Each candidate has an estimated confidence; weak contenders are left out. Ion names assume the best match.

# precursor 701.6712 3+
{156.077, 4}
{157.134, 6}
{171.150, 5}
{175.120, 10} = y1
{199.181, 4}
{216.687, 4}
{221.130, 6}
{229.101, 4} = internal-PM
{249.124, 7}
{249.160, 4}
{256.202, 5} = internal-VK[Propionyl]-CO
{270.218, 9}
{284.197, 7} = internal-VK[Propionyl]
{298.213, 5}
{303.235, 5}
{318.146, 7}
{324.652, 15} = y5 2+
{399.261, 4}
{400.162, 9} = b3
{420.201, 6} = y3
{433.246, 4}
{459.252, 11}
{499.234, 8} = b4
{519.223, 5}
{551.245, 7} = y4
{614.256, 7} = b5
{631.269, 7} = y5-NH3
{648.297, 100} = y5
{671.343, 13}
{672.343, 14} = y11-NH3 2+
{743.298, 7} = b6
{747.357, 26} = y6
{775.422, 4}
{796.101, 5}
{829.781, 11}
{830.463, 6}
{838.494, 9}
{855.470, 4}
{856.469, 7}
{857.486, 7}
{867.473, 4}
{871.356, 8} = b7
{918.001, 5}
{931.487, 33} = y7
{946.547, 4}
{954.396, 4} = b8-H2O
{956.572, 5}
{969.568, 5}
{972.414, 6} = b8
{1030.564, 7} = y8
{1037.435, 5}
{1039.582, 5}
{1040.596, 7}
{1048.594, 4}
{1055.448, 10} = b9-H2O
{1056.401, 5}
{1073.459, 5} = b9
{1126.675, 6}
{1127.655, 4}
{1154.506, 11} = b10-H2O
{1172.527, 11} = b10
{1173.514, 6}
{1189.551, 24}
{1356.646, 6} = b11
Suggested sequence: DFHVDEQTTVK[Propionyl]VPMMNR (prob. 90%)
Modified residues: propionylation on K11; Chemical formula: C90H143N25O29S2; Calculated monoisotopic mass: 2101.9925 Da; Precursor mass error: -0.3 ppm; Matched intensity: 58%; Protein: Alpha-1-antiproteinase (SERPINA1, P34955); Residues: 229-245; Neutral mass: 2101.992 Da; Residues the ladder does not order: D1-H3, M15-N16

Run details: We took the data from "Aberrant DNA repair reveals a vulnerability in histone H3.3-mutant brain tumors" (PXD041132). Origin (species): Homo sapiens. Conditions of this sample: strain: U2OS; material: cells (histone gel bands from total extract). Protein digestion was performed with trypsin. The measurements used Q Exactive HF as the mass spectrometer and HCD for fragmentation.